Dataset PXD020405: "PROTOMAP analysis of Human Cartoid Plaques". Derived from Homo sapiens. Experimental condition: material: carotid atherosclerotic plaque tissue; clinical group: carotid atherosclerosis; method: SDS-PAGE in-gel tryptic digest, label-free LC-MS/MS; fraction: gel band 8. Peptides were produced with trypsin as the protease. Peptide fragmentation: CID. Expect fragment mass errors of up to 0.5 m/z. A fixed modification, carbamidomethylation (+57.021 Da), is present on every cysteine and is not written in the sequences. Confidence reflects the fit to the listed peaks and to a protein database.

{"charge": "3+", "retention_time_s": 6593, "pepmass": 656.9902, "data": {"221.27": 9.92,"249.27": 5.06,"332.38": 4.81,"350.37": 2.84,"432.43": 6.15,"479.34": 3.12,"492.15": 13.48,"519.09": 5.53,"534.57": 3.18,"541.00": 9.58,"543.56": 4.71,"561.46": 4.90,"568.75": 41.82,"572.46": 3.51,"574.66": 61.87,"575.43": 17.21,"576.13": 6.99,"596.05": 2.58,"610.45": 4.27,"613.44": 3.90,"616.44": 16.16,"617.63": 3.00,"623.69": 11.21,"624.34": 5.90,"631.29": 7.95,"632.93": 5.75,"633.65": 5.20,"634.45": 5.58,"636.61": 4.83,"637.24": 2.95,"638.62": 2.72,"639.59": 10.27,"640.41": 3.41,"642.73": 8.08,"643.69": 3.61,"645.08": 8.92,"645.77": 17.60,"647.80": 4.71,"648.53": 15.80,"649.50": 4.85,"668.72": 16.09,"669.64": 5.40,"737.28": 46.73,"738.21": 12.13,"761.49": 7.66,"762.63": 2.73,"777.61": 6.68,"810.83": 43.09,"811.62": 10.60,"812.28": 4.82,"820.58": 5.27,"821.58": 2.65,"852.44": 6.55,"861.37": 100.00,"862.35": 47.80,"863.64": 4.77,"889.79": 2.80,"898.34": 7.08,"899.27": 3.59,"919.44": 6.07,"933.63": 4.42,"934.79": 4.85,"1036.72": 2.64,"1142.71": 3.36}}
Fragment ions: no assignments
Sequence: unassigned
Precursor neutral mass: 1967.949 Da